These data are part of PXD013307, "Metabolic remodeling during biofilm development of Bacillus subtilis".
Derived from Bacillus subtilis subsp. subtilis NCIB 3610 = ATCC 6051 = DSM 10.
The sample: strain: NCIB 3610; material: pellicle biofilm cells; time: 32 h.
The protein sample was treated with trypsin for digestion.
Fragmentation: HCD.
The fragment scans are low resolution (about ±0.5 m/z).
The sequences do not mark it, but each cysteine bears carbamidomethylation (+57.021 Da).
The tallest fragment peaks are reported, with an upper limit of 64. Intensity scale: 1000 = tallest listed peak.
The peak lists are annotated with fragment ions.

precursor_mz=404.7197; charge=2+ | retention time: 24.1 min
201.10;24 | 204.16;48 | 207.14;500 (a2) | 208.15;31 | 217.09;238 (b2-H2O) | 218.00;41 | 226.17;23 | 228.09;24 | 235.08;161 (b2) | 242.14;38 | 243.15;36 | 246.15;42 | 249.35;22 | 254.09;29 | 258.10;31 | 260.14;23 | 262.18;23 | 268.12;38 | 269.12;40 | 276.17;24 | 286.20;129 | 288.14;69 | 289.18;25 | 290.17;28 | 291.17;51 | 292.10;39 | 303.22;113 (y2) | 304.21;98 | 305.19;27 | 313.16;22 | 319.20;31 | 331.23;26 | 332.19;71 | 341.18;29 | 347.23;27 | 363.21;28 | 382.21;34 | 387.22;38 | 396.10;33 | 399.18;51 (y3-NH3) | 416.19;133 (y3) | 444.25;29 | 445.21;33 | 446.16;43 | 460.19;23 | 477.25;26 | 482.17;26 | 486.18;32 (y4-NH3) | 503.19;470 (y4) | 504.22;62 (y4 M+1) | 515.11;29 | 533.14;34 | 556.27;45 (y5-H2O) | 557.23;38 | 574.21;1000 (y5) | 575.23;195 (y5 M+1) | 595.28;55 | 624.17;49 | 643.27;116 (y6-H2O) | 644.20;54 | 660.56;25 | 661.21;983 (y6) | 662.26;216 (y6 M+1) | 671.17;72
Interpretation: FSASLQR
ID confidence: 99%
PTMs: none | Formula: C35H57N11O11 | Theoretical neutral mass: 807.4239 Da | Error: +1.2 ppm | Matched intensity: 70% | Protein match: Cystathionine beta-lyase PatB (patB, Q08432) | Position in protein: 257-263 | Protein's organism: Bacillus subtilis | Residues whose order the peaks leave open: Q6-R7